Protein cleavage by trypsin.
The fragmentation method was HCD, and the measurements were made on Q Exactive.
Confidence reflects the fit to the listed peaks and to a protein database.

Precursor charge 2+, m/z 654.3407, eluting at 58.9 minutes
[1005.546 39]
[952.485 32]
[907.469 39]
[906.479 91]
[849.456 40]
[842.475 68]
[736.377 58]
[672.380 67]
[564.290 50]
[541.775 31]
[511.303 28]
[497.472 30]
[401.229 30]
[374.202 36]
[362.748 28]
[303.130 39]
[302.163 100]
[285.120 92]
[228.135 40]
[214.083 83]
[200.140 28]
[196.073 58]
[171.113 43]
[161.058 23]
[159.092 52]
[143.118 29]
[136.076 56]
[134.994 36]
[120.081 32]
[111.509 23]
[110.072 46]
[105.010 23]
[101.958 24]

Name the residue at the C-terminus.
Lysine (K).

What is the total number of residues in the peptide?
Residues: 13.

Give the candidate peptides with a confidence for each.
GSSAVGLTAYVM[Oxidation]K[Label:13C(6)15N(2)] (0.99)

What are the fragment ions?
y2: 302.163
b4-H2O: 285.120
y8: 906.479
b3-H2O: 214.083
y6-CH4SO: 672.380
y6: 736.377
imm(Y): 136.076
y4: 564.290
AV internal: 171.113
y7: 849.456
y9: 1005.546
b4: 303.130
y3: 401.229
AV-CO internal: 143.118